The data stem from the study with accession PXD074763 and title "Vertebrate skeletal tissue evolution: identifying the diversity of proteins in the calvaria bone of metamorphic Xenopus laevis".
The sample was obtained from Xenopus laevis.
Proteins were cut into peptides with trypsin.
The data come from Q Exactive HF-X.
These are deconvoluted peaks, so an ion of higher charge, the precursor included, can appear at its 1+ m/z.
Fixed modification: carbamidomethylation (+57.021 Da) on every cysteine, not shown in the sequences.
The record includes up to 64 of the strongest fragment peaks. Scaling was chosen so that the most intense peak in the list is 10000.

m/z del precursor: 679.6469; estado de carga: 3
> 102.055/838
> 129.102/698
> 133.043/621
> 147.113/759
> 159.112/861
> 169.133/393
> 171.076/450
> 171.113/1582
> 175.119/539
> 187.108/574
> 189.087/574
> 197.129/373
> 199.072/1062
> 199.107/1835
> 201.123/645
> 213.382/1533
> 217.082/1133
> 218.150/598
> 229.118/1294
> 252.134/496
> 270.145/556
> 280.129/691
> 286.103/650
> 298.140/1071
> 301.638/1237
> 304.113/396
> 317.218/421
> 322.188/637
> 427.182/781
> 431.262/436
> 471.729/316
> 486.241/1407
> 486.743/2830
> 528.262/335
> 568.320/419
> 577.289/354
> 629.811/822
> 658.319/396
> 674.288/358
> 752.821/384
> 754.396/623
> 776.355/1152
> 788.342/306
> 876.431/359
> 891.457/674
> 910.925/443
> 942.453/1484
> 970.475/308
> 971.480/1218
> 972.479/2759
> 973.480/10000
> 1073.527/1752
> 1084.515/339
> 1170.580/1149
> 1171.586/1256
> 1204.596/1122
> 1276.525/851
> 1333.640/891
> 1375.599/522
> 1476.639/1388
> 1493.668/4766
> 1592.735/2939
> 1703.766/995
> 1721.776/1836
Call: ESVEVCEGQQHWHNVAK
Certainty: near certain, 99%
Modified residues: only the fixed ones
Chemical formula: C86H129N27O29S
Theoretical neutral mass: 2035.9170 Da
Error: +0.9 ppm
Matched intensity: 38%
Bonds covered: 13 of 16
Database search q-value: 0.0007
Source protein: Amyloid beta (A4) precursor-like protein 2 L homeolog isoform X1 (aplp2.L, A0A1L8FL54)
Residues: 145-161
Taxon: Xenopus laevis
Measured neutral mass: 2035.919 Da
Residues whose order the peaks leave open: E1-S2, G8-Q10
Fragment ions: a1 at 102.055; y1-H2O at 129.102; immonium C(cam) at 133.043; y1 at 147.113; y3(2+) at 159.112; a2 at 189.087; b2-H2O at 199.072; y2-NH3 at 201.123; b2 at 217.082; y2 at 218.150; b3-H2O at 298.140; y3 at 317.218; b4-H2O at 427.182; y4 at 431.262; y5 at 568.320; y11-H2O(2+) at 658.319; y6 at 754.396; y7 at 891.457; y15(2+) at 910.925; y10 at 1204.596; y11 at 1333.640; y12-NH3 at 1476.639; y12 at 1493.668; y13 at 1592.735; y14-H2O at 1703.766; y14 at 1721.776